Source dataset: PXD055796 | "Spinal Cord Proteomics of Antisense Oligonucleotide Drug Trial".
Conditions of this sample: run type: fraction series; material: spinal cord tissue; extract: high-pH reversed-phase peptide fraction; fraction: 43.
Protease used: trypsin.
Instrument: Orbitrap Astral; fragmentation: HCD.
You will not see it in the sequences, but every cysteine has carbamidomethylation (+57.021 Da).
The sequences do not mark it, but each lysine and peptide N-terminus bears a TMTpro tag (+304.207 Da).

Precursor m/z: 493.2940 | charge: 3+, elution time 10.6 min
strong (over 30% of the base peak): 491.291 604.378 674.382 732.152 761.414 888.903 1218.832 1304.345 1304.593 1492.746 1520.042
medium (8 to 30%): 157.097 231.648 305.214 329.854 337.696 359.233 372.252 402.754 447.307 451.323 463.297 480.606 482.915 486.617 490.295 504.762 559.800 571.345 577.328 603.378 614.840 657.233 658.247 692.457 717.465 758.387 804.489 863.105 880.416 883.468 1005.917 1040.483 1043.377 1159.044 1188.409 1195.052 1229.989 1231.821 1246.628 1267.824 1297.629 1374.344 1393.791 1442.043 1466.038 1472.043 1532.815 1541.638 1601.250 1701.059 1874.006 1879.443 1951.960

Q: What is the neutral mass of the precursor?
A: From (m/z − 1.00728) × 3 we get 1476.860 Da.

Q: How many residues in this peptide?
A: 10 residues in total.

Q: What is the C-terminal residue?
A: Arginine [R].

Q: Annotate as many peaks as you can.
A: y4 at 490.295, y5 at 577.328, y6 at 674.382, y6++ at 337.696, y7 at 761.414, b1 at 491.291, b2 at 604.378, b3 at 717.465, b4 at 804.489, a1 at 463.297, intact tag at 305.214

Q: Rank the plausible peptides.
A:
1. WLLSPSTTLR (99%)

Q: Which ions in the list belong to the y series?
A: y4, y5, y6 and y7.